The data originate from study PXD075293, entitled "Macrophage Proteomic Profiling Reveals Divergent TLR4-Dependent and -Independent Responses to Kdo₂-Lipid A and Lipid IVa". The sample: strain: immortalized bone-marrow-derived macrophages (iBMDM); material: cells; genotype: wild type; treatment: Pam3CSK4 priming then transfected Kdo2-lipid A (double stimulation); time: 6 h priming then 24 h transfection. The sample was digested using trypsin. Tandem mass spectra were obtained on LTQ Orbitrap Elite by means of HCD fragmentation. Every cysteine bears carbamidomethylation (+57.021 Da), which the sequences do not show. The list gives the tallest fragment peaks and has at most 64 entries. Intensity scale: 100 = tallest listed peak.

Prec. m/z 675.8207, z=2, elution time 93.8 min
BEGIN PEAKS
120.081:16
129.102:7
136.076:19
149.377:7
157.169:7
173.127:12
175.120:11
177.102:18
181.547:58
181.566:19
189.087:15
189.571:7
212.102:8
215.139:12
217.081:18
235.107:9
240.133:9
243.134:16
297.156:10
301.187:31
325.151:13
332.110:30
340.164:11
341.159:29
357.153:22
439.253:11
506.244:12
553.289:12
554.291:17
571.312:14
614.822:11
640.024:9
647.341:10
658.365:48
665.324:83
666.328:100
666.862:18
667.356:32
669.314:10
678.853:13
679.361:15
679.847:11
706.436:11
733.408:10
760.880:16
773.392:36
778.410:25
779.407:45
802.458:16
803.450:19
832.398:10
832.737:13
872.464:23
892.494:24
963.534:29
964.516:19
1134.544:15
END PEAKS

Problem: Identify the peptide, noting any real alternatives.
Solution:
1. SEDFVDPWTVR - 0.99

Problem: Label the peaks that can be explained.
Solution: 120.081 is immonium F; 175.120 is y1; 189.087 is a2; 217.081 is b2; 332.110 is b3; 658.365 is y5; 773.392 is y6; 872.464 is y7; 1134.544 is y9